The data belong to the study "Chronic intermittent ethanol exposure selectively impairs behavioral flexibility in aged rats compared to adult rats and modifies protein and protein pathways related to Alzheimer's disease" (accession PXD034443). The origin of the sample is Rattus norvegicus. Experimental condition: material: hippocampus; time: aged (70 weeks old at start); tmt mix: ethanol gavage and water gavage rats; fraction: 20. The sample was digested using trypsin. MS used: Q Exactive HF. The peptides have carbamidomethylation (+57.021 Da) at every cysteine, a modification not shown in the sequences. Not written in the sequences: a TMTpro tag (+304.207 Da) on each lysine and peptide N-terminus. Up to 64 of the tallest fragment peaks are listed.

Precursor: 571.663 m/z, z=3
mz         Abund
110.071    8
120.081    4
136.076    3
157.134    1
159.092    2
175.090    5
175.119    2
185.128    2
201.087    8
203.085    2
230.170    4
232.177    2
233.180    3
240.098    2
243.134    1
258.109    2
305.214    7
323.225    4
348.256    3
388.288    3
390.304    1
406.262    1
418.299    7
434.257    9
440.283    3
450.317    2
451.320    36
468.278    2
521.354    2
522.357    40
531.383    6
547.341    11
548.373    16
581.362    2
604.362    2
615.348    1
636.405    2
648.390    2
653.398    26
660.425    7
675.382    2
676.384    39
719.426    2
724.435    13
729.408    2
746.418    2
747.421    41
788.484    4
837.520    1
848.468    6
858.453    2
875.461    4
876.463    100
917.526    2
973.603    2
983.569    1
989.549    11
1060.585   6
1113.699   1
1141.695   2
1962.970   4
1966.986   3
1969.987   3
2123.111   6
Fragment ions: 451.320 = y1 | 522.357 = y2 | 653.398 = y3 | 724.435 = y4 | 837.520 = y5 | 434.257 = b1 | 547.341 = b2 | 676.384 = b3 | 747.421 = b4 | 876.463 = b5 | 989.549 = b6 | 1060.585 = b7 | 729.408 = b4-H2O | 858.453 = b5-H2O | 406.262 = a1 | 648.390 = a3 | 719.426 = a4 | 848.468 = a5 | 157.134 = internal LA-CO | 175.090 = internal AM-CO | 185.128 = internal LA | 201.087 = internal EA | 203.085 = internal AM | 243.134 = internal LE | 305.214 = whole tag
Candidates, best first: {"ELEAELAMAK": 0.99}
Modified residues: only the fixed ones
Calculated mass: 1711.9676 Da
Backbone bonds with an ion: 9 of 9
Source protein: Kazrin (Kazn, Q5FWS6)
Organism: Rattus norvegicus
Order taken from the database: none